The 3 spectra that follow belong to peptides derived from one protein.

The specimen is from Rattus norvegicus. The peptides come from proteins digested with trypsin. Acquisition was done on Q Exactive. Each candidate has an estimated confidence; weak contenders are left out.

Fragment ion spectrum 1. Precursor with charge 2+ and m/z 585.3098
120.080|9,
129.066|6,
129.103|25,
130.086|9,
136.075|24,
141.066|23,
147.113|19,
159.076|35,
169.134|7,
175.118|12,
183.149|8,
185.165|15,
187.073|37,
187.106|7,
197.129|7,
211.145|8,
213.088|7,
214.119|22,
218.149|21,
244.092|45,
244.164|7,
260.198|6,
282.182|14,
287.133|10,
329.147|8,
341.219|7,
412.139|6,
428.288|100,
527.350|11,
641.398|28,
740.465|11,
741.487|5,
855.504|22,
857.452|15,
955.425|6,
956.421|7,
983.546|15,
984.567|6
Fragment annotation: {"y1": 147.113, "y2": 218.149, "y4": 428.288, "y5": 527.350, "y6": 641.398, "y7": 740.465, "y8": 855.504, "y10": 983.546, "b2": 187.073, "b3": 244.092, "y1-H2O": 129.103, "y1-NH3": 130.086, "b5-H2O": 412.139, "a2": 159.076, "GA internal": 129.066, "VP-CO internal": 169.134, "PL-CO internal": 183.149, "VP internal": 197.129, "PL internal": 211.145, "VN internal": 214.119, "PLA internal": 282.182, "DVN internal": 329.147}
ID: GEGADVNVPLAK
Probability correct: 0.99
Lower-ranked matches: nothing close

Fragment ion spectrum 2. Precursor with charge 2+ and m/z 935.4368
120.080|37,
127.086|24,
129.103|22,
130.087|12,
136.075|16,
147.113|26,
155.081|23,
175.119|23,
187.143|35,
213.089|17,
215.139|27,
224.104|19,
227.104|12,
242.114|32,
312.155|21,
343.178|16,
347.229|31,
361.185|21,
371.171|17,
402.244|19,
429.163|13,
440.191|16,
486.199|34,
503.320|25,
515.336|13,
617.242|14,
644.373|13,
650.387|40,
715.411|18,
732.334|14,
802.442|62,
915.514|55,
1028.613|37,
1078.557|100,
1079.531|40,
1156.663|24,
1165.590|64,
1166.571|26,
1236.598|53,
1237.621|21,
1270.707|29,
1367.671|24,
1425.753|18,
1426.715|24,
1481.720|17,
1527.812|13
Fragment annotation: {"y1": 147.113, "y3": 347.229, "y5": 503.320, "y6": 650.387, "y10": 1078.557, "y11": 1165.590, "y12": 1236.598, "y13": 1367.671, "y14": 1481.720, "b2": 155.081, "b3": 242.114, "y1-H2O": 129.103, "y1-NH3": 130.087, "y14-H2O 2+": 732.334, "b3-H2O": 224.104, "b4-H2O": 371.171, "b5-NH3": 486.199, "b6-NH3": 617.242, "a2": 127.086, "PE internal": 227.104, "PESD internal": 429.163, "imm. F": 120.080}
ID: GPSFNMASPESDFGVSLK
Probability correct: 0.99
Lower-ranked matches: nothing close

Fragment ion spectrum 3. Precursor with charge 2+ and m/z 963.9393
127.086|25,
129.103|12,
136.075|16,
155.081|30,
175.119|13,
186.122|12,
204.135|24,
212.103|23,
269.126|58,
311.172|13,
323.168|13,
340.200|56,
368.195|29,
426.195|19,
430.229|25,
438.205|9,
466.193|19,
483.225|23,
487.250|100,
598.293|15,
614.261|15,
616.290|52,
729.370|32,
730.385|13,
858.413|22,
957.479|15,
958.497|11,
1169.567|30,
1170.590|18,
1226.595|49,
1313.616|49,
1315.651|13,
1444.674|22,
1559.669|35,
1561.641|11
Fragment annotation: {"y2": 204.135, "y4": 430.229, "y5": 487.250, "y6": 616.290, "y7": 729.370, "y8": 858.413, "y9": 957.479, "y11": 1169.567, "y12": 1226.595, "y13": 1313.616, "y14": 1444.674, "y15": 1559.669, "b2": 155.081, "b3": 269.126, "b4": 368.195, "b5": 483.225, "b6": 614.261, "y1-H2O": 129.103, "y2-H2O": 186.122, "y6-H2O": 598.293, "b5-NH3": 466.193, "a2": 127.086, "a4": 340.200, "PN internal": 212.103, "PNV internal": 311.172, "PNVD internal": 426.195}
ID: GPNVDMSGPDVEIEGPEGK
Probability correct: 0.99
Lower-ranked matches: nothing close

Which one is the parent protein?
AHNAK nucleoprotein (Ahnak, A0ABK0LFP9).